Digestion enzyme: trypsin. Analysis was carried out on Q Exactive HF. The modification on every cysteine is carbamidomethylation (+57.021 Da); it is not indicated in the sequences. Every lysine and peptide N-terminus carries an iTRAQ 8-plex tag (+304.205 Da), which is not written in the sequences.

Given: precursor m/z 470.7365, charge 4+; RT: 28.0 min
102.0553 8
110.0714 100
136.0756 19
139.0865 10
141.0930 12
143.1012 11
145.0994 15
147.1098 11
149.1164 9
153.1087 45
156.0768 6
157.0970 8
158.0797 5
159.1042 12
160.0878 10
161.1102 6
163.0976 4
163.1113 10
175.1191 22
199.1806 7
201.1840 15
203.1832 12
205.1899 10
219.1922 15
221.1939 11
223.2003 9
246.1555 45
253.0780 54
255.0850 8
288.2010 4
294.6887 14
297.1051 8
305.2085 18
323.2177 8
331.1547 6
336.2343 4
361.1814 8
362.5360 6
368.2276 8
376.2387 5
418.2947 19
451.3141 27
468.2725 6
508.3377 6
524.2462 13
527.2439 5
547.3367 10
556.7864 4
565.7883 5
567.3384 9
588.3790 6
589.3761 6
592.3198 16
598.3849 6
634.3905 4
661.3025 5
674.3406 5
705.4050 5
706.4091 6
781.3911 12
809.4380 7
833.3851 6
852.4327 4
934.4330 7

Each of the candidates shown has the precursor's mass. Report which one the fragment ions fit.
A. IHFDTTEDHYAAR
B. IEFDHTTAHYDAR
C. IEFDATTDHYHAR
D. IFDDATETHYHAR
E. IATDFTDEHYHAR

Answer: B (IEFDHTTAHYDAR). Matched b and y ion counts: 3 for A, 11 for B, 5 for C, 3 for D and 4 for E.

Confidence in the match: confident
Peaks accounted for:
102.0553	imm. E
110.0714	imm. H
136.0756	imm. Y
175.1191	y1
246.1555	y2
305.2085	whole tag
331.1547	y5++
361.1814	y3
418.2947	b1
524.2462	y4
527.2439	y9-H2O++
547.3367	b2
565.7883	b7-H2O++
661.3025	y5
809.4380	b4
833.3851	y7
934.4330	y8